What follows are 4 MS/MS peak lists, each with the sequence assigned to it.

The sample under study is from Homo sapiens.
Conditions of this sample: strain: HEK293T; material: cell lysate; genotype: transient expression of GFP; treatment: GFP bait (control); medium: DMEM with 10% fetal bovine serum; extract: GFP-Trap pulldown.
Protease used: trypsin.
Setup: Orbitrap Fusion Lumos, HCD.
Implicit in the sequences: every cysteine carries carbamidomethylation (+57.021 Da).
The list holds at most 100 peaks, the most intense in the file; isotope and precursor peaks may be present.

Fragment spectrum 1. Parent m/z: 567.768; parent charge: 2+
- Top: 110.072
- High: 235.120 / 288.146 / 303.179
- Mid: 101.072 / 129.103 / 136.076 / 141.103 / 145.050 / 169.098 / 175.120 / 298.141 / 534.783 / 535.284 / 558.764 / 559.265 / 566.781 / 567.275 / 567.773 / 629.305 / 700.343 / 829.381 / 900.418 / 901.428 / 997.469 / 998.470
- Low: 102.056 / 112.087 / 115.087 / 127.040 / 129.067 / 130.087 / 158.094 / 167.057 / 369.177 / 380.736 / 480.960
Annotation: 110.072 -> immonium H; 235.120 -> b2; 303.179 -> y3; 288.146 -> b3-18; 175.120 -> y1; 997.469 -> y10; 558.764 -> p-18^2; 169.098 -> internal PA; 629.305 -> y6; 829.381 -> y8; 900.418 -> y9; 141.103 -> internal PA-28; 700.343 -> y7; 559.265 -> p-18^2 13C; 567.773 -> p^2; 998.470 -> y10 13C; 101.072 -> internal GA-28; 901.428 -> y9 13C; 298.141 -> internal PAE; 369.177 -> internal PAEA; 102.056 -> immonium E; 158.094 -> y1-17; 129.067 -> internal GA; 112.087 -> immonium R-17
Possible peptides:
1. HPAEAPNN[Deamidated]GAR [98%]
Molecular formula: C46H71N17O17
From protein: Insulin receptor substrate 4 (IRS4, O14654)
Residues: 445-455
Measured neutral mass: 1133.521 Da

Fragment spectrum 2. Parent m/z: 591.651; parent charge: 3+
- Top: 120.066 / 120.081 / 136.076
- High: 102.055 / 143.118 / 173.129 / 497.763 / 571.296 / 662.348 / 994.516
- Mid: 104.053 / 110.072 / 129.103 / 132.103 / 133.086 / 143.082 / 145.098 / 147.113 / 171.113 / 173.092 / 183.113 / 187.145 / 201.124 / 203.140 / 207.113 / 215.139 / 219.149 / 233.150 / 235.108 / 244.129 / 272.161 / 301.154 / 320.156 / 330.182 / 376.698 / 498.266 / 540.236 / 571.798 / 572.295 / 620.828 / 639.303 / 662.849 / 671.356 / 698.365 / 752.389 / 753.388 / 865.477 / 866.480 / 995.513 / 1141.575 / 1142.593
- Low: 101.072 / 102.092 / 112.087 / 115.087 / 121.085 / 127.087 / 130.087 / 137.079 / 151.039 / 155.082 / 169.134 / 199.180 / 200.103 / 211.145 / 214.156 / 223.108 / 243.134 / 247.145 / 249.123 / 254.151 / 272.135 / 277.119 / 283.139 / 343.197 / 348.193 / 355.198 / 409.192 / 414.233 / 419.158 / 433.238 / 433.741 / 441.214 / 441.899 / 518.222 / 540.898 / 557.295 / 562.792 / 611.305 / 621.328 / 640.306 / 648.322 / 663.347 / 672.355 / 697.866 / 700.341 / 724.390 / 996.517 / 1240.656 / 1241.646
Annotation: 120.066 -> y1; 120.081 -> immonium F; 497.763 -> b8^2; 662.348 -> b11-18^2; 571.296 -> b9^2; 143.118 -> internal GI-28; 102.055 -> y1-18; 994.516 -> b8; 173.129 -> internal VT-28; 571.798 -> b9^2 13C; 330.182 -> internal FVT-18; 498.266 -> b8^2 13C; 639.303 -> b5; 752.389 -> b6; 1141.575 -> b9; 662.849 -> b11-18^2 13C; 995.513 -> b8 13C; 173.092 -> internal TA; 865.477 -> b7; 171.113 -> internal GI; 201.124 -> internal VT; 104.053 -> immonium M; 620.828 -> b10^2; 376.698 -> b6^2; 110.072 -> immonium H; 540.236 -> b4; 866.480 -> b7 13C; 272.161 -> y3-18; 183.113 -> internal VT-18; 215.139 -> y2-18; 698.365 -> b12-17^2; 233.150 -> y2; 753.388 -> b6 13C; 572.295 -> b9^2 13C2; 671.356 -> b11^2; 145.098 -> internal TA-28; 320.156 -> b5^2; 244.129 -> internal TAA; 143.082 -> internal AA; 301.154 -> internal TAAG; 219.149 -> internal FV-28; 272.135 -> b2; 200.103 -> internal AAG; 697.866 -> b12-18^2; 611.305 -> a5; 621.328 -> b10^2 13C; 1240.656 -> b10; 724.390 -> a6; 243.134 -> internal LE; 433.238 -> b7^2; 414.233 -> y5-18; 277.119 -> internal EF; 348.193 -> internal FVT; 996.517 -> b8 13C2; 433.741 -> b7^2 13C; 121.085 -> immonium F 13C; 343.197 -> y4-18; 640.306 -> b5 13C; 663.347 -> b11-18^2 13C2; 155.082 -> internal TA-18; 409.192 -> b3; 247.145 -> internal FV; 249.123 -> internal EF-28; 112.087 -> immonium R-17; 115.087 -> internal AA-28
Possible peptides:
1. RDHMVLLEFVTAAGIT [99%]
Molecular formula: C79H129N21O23S
From protein: Green fluorescent protein (GFP, P42212)
Residues: 215-230
Measured neutral mass: 1771.931 Da

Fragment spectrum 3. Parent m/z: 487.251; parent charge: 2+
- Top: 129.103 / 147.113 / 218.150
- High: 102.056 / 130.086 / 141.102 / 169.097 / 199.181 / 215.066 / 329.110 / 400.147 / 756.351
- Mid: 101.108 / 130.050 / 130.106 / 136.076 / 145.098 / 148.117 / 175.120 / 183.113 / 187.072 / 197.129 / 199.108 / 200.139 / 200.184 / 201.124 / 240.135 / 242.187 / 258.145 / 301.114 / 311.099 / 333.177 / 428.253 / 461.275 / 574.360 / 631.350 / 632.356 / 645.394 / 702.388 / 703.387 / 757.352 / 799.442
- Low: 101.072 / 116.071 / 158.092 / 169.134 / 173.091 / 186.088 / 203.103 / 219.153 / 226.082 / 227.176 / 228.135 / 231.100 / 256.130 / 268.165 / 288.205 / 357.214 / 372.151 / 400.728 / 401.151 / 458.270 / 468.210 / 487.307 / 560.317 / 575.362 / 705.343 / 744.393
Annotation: 129.103 -> y1-18; 218.150 -> y2; 147.113 -> y1; 130.086 -> y1-17; 102.056 -> immonium E; 329.110 -> b3; 400.147 -> b4; 756.351 -> b7; 215.066 -> b2; 333.177 -> y3; 574.360 -> y5; 200.139 -> y2-18; 645.394 -> y6; 187.072 -> a2; 461.275 -> y4; 201.124 -> y2-17; 311.099 -> b3-18; 242.187 -> internal LK; 757.352 -> b7 13C; 130.106 -> y1-18 13C; 101.108 -> immonium K; 148.117 -> y1 13C; 301.114 -> a3; 428.253 -> internal ALKD; 357.214 -> internal LKD; 372.151 -> a4; 401.151 -> b4 13C; 158.092 -> internal NA-28; 219.153 -> y2 13C; 575.362 -> y5 13C; 186.088 -> internal NA
Possible peptides:
1. [Formyl]-GENALKDAK [90%]
Molecular formula: C40H68N12O16
From protein: Keratin, type II cytoskeletal 1 (KRT1, P04264)
Residues: 433-441
Measured neutral mass: 972.487 Da

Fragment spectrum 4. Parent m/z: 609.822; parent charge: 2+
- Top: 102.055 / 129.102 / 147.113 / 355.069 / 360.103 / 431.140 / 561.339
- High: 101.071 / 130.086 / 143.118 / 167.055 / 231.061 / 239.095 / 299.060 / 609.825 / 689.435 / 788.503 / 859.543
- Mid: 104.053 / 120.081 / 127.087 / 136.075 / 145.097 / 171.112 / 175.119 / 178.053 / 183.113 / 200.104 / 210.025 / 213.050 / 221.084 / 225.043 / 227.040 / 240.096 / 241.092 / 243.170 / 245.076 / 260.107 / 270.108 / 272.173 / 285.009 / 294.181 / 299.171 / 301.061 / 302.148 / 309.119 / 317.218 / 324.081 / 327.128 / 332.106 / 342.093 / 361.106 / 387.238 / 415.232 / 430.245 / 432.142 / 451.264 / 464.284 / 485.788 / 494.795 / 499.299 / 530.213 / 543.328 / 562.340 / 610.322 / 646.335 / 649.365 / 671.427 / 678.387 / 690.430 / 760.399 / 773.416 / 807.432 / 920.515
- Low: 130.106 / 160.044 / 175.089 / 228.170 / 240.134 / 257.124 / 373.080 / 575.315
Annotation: 102.055 -> immonium E; 129.102 -> y1-18; 360.103 -> b3; 561.339 -> y5; 431.140 -> b4; 147.113 -> y1; 130.086 -> y1-17; 609.825 -> p^2; 689.435 -> y6; 788.503 -> y7; 859.543 -> y8; 231.061 -> b2; 213.050 -> b2-18; 317.218 -> y3; 562.340 -> y5 13C; 610.322 -> p^2 13C; 342.093 -> b3-18; 415.232 -> internal PFGL; 120.081 -> immonium F; 302.148 -> internal PFG; 361.106 -> b3 13C; 332.106 -> a3; 464.284 -> y4; 430.245 -> internal KPFG; 432.142 -> b4 13C; 494.795 -> y9^2; 485.788 -> y9-18^2; 243.170 -> y2-17; 530.213 -> b5; 130.106 -> y1-18 13C
Possible peptides:
1. [Formyl]-SDEAVKPFGLK [85%]
2. other [15%]
Molecular formula: C55H87N13O18
From protein: Fatty acid synthase (FASN, P49327)
Residues: 523-533
Measured neutral mass: 1217.629 Da